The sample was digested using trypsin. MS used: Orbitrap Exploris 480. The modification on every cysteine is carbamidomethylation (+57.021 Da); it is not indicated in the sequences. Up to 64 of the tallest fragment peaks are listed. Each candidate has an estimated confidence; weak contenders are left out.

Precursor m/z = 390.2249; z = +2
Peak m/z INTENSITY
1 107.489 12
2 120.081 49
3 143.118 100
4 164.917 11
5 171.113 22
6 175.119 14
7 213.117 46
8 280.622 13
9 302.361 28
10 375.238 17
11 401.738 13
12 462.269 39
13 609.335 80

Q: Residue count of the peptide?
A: Number of residues: 7.

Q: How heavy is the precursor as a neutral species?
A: 778.435 Da, i.e. (m/z − 1.00728) × 2.

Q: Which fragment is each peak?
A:
- y1 +R, 175.119
- y3 +SI, 375.238
- y4 +S, 462.269
- y5 +F, 609.335
- b2 +GI, 171.113
- a2, 143.118
- imm. F, 120.081

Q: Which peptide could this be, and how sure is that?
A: GIFSSIR [99%]

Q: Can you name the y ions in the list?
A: y1, y3, y4 and y5.

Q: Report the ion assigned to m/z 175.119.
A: You are looking at y1 at m/z 175.119, which corresponds to the last residue (R), charge 1+.

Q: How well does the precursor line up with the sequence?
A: Compared with the calculated m/z (390.2241), the error amounts to +1.9 ppm.